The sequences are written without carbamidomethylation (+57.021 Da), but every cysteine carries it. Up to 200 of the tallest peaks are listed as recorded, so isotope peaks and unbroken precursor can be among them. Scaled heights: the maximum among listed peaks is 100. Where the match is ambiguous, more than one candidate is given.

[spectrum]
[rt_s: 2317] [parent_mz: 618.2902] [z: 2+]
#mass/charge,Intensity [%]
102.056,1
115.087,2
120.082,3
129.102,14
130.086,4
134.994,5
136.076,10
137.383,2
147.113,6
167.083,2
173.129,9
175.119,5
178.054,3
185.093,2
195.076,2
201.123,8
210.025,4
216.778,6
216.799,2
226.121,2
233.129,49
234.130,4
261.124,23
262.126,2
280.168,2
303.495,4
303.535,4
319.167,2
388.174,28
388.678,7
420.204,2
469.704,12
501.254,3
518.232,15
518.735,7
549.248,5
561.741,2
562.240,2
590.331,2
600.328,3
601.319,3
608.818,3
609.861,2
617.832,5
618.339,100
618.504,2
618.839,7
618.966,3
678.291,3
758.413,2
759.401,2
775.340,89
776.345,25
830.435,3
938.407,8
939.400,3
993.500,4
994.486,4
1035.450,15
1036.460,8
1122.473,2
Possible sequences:
  LSPYPEEMNR, probability 0.99
PTMs: none
Molecular formula: C53H82N14O18S
Mass error: +0.5 ppm
Share of listed intensity explained: 62%
Bond coverage: 8 of 9
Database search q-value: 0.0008
Observed mass: 1234.566 Da
Assignments:
mz,ion
102.056,imm(E)
136.076,imm(Y)
167.083,int SP-H2O
173.129,a_2+
175.119,y_1+
185.093,int SP
201.123,b_2+
233.129,int PY-CO
234.130,int PY-CO isotope
261.124,int PY
262.126,int PY isotope
280.168,b_3-H2O+
388.174,y_6++
388.678,y_6++ isotope
420.204,y_3+
469.704,y_7++
518.232,y_8++
518.735,y_8++ isotope
549.248,y_4+
561.741,y_9++
562.240,y_9++ isotope
678.291,y_5+
775.340,y_6+
776.345,y_6+ isotope
938.407,y_7+
1035.450,y_8+
1036.460,y_8+ isotope
1122.473,y_9+

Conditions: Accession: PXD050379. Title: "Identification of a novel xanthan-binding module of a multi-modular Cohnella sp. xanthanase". Source species: Cohnella sp. Recorded for this sample: strain: 56 VKM B-36720; genome: JAZDQE000000000; material: culture supernatant (secretome); extract: in-gel tryptic digest. Cleavage enzyme: trypsin. Fragmentation was carried out by HCD, with Q Exactive HF as the instrument.